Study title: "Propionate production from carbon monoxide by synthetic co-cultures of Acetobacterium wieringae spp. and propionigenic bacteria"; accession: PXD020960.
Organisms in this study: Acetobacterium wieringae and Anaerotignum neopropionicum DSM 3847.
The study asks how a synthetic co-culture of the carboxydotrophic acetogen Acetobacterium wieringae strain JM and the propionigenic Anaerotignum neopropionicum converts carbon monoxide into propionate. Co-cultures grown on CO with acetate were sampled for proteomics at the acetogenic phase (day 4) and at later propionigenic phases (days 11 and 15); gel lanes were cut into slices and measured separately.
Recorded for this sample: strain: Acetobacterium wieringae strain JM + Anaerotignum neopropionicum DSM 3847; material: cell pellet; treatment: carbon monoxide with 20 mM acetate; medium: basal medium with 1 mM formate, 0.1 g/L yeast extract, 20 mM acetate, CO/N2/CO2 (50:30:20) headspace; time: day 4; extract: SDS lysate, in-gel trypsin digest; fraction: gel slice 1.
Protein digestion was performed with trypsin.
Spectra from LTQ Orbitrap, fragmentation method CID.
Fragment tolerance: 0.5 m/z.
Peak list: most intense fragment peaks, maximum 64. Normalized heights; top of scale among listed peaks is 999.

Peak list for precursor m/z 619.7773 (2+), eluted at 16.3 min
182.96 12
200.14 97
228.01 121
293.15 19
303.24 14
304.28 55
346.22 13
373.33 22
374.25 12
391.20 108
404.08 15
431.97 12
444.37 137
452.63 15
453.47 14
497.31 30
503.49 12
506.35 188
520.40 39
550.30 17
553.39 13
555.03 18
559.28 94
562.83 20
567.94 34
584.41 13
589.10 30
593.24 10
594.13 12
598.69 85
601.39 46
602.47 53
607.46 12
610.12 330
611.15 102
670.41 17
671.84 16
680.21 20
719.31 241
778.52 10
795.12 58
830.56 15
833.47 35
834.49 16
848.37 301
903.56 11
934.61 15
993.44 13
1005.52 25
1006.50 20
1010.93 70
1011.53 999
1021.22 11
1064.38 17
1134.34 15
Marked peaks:
y4 444.37
y5 +D 559.28
y6 +C(+57.02) 719.31
y7 +E 848.37
y8 +Y 1011.53
y8++ 506.35
y9++ +I 562.83
b2 +NI 228.01
b3 +Y 391.20
b4 +E 520.40
b6 +C(+57.02)D 795.12
b3-H2O 373.33
a2 200.14
Best hit: NIYEC(+57.02)DPTAR
Confidence: 0.99
Error: +0.3 ppm; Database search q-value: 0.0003; Precursor neutral mass: 1237.540 Da; Order not shown by the fragments: P7-R10